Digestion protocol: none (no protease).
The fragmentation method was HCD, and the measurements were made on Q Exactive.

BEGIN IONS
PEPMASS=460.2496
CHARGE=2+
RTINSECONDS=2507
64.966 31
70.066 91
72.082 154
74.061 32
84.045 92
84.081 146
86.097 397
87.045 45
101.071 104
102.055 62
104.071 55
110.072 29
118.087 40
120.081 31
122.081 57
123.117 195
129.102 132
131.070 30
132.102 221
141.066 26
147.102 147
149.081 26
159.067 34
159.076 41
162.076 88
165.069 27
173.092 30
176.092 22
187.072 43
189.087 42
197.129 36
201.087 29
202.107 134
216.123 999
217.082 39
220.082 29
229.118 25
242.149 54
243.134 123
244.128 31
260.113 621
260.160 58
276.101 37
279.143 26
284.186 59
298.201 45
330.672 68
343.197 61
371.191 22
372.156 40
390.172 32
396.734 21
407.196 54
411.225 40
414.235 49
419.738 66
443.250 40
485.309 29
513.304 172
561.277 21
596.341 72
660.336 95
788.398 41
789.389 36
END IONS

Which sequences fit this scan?
KDVAVM[+15.9949]QL, 99%

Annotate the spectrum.
132.102 is y1, 260.160 is y2, 407.196 is y3, 244.128 is b2, 343.197 is b3, 414.235 is b4, 513.304 is b5, 660.336 is b6, 330.672 is b6++, 788.398 is b7, 242.149 is y2-H2O, 243.134 is y2-NH3, 390.172 is y3-NH3, 596.341 is b6-CH4SO, 485.309 is a5, 72.082 is imm V, 84.045 is imm Q-NH3, 84.081 is imm K-NH3, 86.097 is imm L/I, 101.071 is imm Q

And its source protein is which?
Coatomer subunit alpha (COPA, P53621), residues 350 to 357.

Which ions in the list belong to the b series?
b2, b3, b4, b5, b6 and b7.

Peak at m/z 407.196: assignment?
The ion y3 gives the peak at m/z 407.196; it corresponds to the last 3 residues (MQL), charge 1+.

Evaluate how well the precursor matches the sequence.
Calculated m/z: 460.2495; error: +0.2 ppm.